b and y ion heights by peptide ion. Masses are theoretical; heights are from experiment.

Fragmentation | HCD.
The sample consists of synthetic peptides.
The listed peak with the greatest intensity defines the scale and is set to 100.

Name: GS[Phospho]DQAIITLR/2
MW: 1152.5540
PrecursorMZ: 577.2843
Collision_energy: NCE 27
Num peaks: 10
175.119 11 y1
288.203 11 y2
389.251 49 y3
407.761 2 y7++
502.335 100 y4
548.774 2 y9++
615.419 82 y5
686.456 74 y6
814.515 18 y7
929.541 2 y8

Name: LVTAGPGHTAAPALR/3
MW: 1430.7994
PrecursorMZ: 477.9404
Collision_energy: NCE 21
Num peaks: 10
213.160 16 b2
314.207 2 b3
456.293 1 y4
495.778 4 y10++
524.288 15 y11++
559.807 10 y12++
598.367 1 y6
610.331 100 y13++
659.865 6 y14++
699.415 1 y7

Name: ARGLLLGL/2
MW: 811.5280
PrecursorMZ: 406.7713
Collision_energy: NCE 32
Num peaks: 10
132.102 63 y1
189.123 70 y2
228.146 6 b2
285.167 3 b3
302.207 3 y3
371.253 2 y7++
398.251 21 b4
511.335 100 b5
624.419 48 b6
681.441 43 b7